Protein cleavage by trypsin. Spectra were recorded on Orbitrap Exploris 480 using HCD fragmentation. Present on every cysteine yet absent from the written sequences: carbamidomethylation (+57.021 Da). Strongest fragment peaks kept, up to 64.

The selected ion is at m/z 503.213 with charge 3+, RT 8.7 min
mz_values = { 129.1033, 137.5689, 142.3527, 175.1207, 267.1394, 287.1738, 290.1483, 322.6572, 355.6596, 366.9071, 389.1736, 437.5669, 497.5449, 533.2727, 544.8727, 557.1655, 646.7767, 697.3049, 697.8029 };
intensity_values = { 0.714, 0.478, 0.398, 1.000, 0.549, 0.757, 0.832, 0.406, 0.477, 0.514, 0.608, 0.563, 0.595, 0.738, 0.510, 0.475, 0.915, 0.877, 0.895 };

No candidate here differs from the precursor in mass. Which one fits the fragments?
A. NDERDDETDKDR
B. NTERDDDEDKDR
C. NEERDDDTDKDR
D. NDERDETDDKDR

Candidate B.

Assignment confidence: 0.99
Peak labels: {"y1+": 175.12, "y4++": 267.14, "y2+": 290.15, "y5-H2O++": 322.66, "y6++": 389.17, "precursor-NH3+++": 497.54, "y4+": 533.27, "y10++": 646.78, "y11++": 697.30, "y11++ isotope": 697.80}